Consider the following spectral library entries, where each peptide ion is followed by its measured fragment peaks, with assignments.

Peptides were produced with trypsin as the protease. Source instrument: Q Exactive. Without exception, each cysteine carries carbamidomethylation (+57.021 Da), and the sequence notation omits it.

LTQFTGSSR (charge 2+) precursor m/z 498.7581
70.066, 0.30
72.081, 0.20
74.060, 0.06 "immonium T"
84.045, 0.12 "immonium Q-NH3"
84.081, 0.07
86.097, 0.81 "immonium L/I"
101.071, 0.26 "immonium Q"
120.081, 0.19 "immonium F"
129.102, 0.09
136.076, 1.00
147.113, 0.08
158.092, 0.06 "y1-NH3"
169.133, 0.07
175.119, 0.26 "y1"
187.144, 0.12 "a2"
207.113, 0.18
215.139, 0.08 "b2"
217.083, 0.06
249.159, 0.09
272.171, 0.08
406.202, 0.10 "y4"
507.248, 0.10 "y5"
654.316, 0.10 "y6"
718.352, 0.19
782.375, 0.09 "y7"
783.392, 0.09
Match probability: 99%

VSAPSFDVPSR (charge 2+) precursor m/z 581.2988
84.081, 0.10
86.097, 1.00
104.053, 0.12
120.081, 0.24 "immonium F"
129.102, 0.31
136.076, 0.16
141.102, 0.06
147.113, 0.05
157.097, 0.14
157.133, 0.08
159.076, 0.22
159.113, 0.06 "a2"
169.097, 0.33 "b2-H2O"
175.119, 0.13 "y1"
185.092, 0.07
185.129, 0.11
185.164, 0.16
187.071, 0.12
187.107, 0.06 "b2"
199.180, 0.22
201.123, 0.47
229.118, 0.23
240.134, 0.19 "b3-H2O"
300.156, 0.06
302.097, 0.13
359.203, 0.16 "y3"
415.182, 0.06
452.730, 0.27 "y8++"
453.230, 0.27 "y8++ isotope"
458.271, 0.13 "y4"
462.229, 0.06
472.737, 0.05
573.301, 0.11 "y5"
604.319, 0.07
632.333, 0.05
720.365, 0.06 "y6"
807.400, 0.14 "y7"
904.454, 0.27 "y8"
931.484, 0.07
934.427, 0.06
Match probability: 99%

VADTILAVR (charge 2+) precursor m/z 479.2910
158.093, 0.06 "y1-NH3"
169.097, 0.04
171.113, 0.38 "b2"
173.129, 0.05
175.119, 0.34 "y1"
186.124, 0.29
197.129, 0.14
200.139, 0.16
201.124, 0.14
214.155, 0.05
217.082, 0.11 "internal-DT"
218.151, 0.04
228.134, 0.06
257.162, 0.06 "y2-NH3"
274.187, 0.05 "y2"
286.140, 0.17 "b3"
288.118, 0.05 "internal-ADT"
302.098, 0.06
310.177, 0.13
345.225, 0.21 "y3"
369.176, 0.05 "b4-H2O"
371.157, 0.16
387.186, 0.06 "b4"
458.308, 0.66 "y4"
474.270, 0.06
545.307, 0.05
571.391, 0.38 "y5"
632.321, 0.07
644.375, 0.14
672.438, 0.42 "y6"
715.406, 0.13
745.411, 0.16
757.459, 0.04
769.461, 0.05 "y7-H2O"
770.448, 0.05 "y7-NH3"
787.469, 1.00 "y7"
809.405, 0.07
840.503, 0.06 "y8-H2O"
845.483, 0.05
858.503, 0.54 "y8"
Match probability: 99%